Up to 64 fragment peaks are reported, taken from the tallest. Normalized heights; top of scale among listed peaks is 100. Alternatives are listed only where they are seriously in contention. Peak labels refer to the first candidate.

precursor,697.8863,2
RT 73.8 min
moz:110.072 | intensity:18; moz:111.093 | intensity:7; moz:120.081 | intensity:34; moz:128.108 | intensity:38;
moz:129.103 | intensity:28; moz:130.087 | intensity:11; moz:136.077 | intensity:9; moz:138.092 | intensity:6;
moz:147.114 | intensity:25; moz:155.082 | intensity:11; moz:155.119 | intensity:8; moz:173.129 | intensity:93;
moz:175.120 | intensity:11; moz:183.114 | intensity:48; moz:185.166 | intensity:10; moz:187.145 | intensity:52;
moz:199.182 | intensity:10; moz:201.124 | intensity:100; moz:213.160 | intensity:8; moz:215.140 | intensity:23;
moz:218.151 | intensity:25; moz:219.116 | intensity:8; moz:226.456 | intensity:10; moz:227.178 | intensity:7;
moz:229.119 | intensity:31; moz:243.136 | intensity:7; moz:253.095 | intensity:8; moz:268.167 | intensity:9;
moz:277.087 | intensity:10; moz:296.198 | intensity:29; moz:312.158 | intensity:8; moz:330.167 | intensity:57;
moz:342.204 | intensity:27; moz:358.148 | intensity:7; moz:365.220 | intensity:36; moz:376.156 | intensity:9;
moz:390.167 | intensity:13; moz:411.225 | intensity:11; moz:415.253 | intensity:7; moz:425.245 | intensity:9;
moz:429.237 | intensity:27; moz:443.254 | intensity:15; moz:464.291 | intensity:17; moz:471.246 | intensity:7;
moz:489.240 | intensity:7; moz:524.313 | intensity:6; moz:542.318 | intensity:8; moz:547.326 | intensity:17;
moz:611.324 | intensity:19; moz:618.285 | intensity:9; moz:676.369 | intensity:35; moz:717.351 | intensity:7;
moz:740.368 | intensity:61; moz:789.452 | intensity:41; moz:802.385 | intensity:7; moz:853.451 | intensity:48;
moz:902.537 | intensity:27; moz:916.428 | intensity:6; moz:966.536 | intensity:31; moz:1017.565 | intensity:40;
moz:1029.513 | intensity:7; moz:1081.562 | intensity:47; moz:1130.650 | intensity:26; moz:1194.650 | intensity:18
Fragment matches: 147.114 [y1 +K]; 218.151 [y2 +A]; 365.220 [y3 +F]; 464.291 [y4 +V]; 611.324 [y5 +M[+15.9949]]; 740.368 [y6 +E]; 853.451 [y7 +L]; 966.536 [y8 +L]; 1081.562 [y9 +D]; 1194.650 [y10 +L]; 201.124 [b2 +VT]; 429.237 [b4 +LD]; 542.318 [b5 +L]; 129.103 [y1-H2O]; 130.087 [y1-NH3]; 547.326 [y5-CH4SO]; 676.369 [y6-CH4SO]; 789.452 [y7-CH4SO]; 902.537 [y8-CH4SO]; 1017.565 [y9-CH4SO]; 1130.650 [y10-CH4SO]; 183.114 [b2-H2O]; 296.198 [b3-H2O]; 411.225 [b4-H2O]; 524.313 [b5-H2O]; 173.129 [a2]; 187.145 [int. TL-CO]; 199.182 [int. LL-CO]; 215.140 [int. TL]; 227.178 [int. LL]; 229.119 [int. LD]; 243.136 [int. LE]; 277.087 [int. EM[+15.9949]]; 312.158 [int. TLD-H2O]; 330.167 [int. TLD]; 342.204 [int. LDL]; 358.148 [int. EM[+15.9949]V-H2O]; 376.156 [int. EM[+15.9949]V]; 443.254 [int. TLDL]; 471.246 [int. DLLE]; 489.240 [int. LEM[+15.9949]V]; 120.081 [immonium F]
Likeliest peptide: VTLDLLEM[+15.9949]VFAK
ID confidence: tentative, 40%
Not ruled out: VTLDLIEM[+15.9949]VFAK (tentative, 40%); VTIDLLEM[+15.9949]VFAK (speculative, 15%)
The I/L forms fit the peaks equally well.

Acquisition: Peptides were generated by digestion with trypsin. Fragment ions were generated by HCD.